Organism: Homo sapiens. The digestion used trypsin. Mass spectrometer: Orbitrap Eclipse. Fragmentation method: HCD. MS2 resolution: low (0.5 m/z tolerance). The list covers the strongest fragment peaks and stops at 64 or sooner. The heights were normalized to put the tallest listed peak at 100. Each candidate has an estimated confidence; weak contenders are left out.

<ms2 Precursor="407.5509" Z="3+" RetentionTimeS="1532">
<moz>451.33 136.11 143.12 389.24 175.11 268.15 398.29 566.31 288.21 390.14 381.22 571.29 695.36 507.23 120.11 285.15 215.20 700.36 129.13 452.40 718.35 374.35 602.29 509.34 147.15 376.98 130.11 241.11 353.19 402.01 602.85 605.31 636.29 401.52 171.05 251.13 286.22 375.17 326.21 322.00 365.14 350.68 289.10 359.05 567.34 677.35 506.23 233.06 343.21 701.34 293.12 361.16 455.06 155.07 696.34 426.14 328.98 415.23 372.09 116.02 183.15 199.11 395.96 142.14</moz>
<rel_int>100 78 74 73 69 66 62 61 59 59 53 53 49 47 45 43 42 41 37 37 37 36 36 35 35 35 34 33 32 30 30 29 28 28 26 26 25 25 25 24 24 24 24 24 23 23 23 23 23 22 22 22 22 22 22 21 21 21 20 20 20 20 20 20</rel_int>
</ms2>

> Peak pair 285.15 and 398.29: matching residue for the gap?
Taking the difference yields 113.14, in agreement with leucine or isoleucine (L/I), residue mass 113.08.

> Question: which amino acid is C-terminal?
Arginine [R].

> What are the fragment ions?
175.11  y1 +R
288.21  y2 +L
451.33  y3 +Y
566.31  y4 +D
695.36  y5 +E
285.15  b2 +QR
143.12  b2^2
398.29  b3 +I
677.35  y5-18
136.11  immonium Y
452.40  y3 13C
567.34  y4 13C
696.34  y5 13C

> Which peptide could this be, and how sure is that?
QRIQEDYLR (99%)

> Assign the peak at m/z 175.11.
That's y1 at m/z 175.11, in other words the last residue (R), charge 1+.

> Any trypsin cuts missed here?
1 in total, after R2.

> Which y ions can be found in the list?
y1, y2, y3, y4 and y5.

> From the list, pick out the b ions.
b2 and b3.